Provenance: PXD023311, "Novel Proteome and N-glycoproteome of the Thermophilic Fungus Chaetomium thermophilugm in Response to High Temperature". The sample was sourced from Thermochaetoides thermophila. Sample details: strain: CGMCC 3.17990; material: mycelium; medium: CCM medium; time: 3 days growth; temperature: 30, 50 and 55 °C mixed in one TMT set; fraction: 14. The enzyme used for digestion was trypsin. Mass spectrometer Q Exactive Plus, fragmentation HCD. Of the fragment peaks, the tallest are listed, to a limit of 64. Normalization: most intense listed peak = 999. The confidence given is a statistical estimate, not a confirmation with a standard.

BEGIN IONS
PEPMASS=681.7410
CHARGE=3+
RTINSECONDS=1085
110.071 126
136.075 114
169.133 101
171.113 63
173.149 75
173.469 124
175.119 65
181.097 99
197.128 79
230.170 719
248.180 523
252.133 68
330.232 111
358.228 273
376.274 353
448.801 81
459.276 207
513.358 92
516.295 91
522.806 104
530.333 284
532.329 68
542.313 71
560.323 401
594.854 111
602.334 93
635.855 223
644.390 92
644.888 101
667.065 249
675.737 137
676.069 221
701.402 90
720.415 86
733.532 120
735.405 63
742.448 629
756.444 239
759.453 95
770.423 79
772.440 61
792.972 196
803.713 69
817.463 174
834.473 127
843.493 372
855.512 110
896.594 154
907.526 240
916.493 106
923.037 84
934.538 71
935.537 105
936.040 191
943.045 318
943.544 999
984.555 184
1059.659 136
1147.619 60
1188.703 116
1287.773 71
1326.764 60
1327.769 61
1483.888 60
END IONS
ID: [TMT6plex]-QTTPVVEYYK[TMT6plex]K[TMT6plex] (0.99)
Elemental formula: C87[13C]12H158N17[15N]3O25
Theoretical neutral mass: 2042.2021 Da
Error: -0.4 ppm
Bonds covered: 9 of 10
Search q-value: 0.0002
Protein's organism: Chaetomium thermophilum
Measured neutral mass: 2042.201 Da
Fragment ions: 136.075 is imm Y | 169.133 is int PV-CO | 197.128 is int PV | 230.170 is whole tag | 330.232 is a1 | 358.228 is b1 | 376.274 is y1 | 448.801 is y3(2+) | 459.276 is b2 | 530.333 is y4(2+) | 532.329 is a3 | 542.313 is b3-H2O | 560.323 is b3 | 594.854 is y5(2+) | 644.390 is y6(2+) | 644.888 is y6(2+)+i | 675.737 is prec-H2O(3+) | 676.069 is prec-NH3(3+) | 733.532 is y2 | 742.448 is y8(2+) | 756.444 is b5 | 792.972 is y9(2+) | 834.473 is b10(2+) | 843.493 is y10(2+) | 855.512 is b6 | 896.594 is y3 | 984.555 is b7 | 1059.659 is y4 | 1147.619 is b8 | 1188.703 is y5 | 1287.773 is y6 | 1483.888 is y8
Probable second peptide in the scan: [TMT6plex]-AATEVAQTDLPPTHPIR (3+, m/z 682.71): 175.119 is y1 | 602.334 is b4 | 701.402 is b5 | 720.415 is y6 | 772.440 is b6 | 817.463 is y7